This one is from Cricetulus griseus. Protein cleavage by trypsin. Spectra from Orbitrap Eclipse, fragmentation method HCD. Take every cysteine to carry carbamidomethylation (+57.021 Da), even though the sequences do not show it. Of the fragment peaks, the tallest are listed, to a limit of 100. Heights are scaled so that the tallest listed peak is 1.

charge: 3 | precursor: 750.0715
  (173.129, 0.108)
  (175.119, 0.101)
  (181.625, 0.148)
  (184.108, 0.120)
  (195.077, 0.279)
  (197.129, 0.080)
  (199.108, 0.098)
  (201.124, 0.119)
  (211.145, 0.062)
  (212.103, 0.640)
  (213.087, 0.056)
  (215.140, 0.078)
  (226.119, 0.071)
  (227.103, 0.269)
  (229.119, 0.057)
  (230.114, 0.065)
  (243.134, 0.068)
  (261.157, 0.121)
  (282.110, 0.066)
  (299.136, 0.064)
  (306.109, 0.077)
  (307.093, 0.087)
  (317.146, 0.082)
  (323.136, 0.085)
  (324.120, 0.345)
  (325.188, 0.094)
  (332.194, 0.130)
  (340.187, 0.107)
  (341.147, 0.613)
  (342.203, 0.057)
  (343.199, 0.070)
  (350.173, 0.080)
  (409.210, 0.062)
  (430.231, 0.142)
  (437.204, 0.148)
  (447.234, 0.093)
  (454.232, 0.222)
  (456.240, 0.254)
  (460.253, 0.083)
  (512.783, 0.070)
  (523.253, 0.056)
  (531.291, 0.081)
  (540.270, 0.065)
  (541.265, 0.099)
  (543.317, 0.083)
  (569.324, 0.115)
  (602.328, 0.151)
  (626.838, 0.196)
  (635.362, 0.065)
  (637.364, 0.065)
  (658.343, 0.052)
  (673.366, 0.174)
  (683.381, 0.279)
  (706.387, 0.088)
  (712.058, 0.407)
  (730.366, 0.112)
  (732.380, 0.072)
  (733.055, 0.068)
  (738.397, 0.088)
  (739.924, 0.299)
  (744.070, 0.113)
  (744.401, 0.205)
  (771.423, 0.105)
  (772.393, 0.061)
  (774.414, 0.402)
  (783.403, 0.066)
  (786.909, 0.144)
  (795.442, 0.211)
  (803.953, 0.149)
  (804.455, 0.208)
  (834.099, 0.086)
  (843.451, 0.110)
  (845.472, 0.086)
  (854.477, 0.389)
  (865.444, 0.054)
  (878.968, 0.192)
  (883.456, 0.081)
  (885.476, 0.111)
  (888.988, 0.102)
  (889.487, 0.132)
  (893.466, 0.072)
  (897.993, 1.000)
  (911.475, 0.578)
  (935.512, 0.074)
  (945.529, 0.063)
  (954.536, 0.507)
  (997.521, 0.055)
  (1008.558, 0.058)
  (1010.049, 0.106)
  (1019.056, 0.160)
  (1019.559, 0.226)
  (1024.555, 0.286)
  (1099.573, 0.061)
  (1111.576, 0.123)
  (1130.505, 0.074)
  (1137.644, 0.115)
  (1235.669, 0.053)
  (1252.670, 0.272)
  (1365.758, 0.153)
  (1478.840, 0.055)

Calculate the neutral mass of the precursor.
Result 2247.193 Da; calc: (m/z − 1.00728) × 3.

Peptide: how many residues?
21 residues.

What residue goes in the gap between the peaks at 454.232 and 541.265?
The match is serine (S): gap 87.033, residue mass 87.032.

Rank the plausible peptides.
#1 NPELSTQLIDIIHTAAAQANK | 99%

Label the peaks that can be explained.
y2 (261.157) | y3 (332.194) | y4 (460.253) | y5 (531.291) | y6 (602.328) | y7 (673.366) | y8 (774.414) | y9 (911.475) | y9^2 (456.240) | y10 (1024.555) | y10^2 (512.783) | y11 (1137.644) | y11^2 (569.324) | y12 (1252.670) | y12^2 (626.838) | y13 (1365.758) | y13^2 (683.381) | y14 (1478.840) | y14^2 (739.924) | y15^2 (803.953) | y16^2 (854.477) | y17^2 (897.993) | y18^2 (954.536) | y19^2 (1019.056) | y20^3 (712.058) | b2 (212.103) | b3 (341.147) | b4 (454.232) | b5 (541.265) | b8 (883.456) | b10 (1111.576) | y9-18 (893.466) | y9-18^2 (447.234) | y15-17^2 (795.442) | y16-18^2 (845.472) | y17-18^2 (888.988) | y17-17^2 (889.487) | y18-18^2 (945.529) | y19-18^2 (1010.049) | b2-17 (195.077) | b3-18 (323.136) | b3-17 (324.120) | b4-17 (437.204) | b5-18 (523.253) | b8-18 (865.444) | a2 (184.108) | prec-18^3 (744.070) | prec-17^3 (744.401) | internal LS-28 (173.129) | internal PE-28 (199.108) | internal LS (201.124) | internal EL-28 (215.140) | internal PE (227.103) | internal ID (229.119) | internal TQ (230.114) | internal EL (243.134) | internal STQ-18 (299.136) | internal STQ (317.146) | internal TQL-18 (325.188) | internal PEL (340.187) | internal LID (342.203) | internal TQL (343.199) | internal LSTQ (430.231) | y15^2 13C (804.455) | y19^2 13C (1019.559)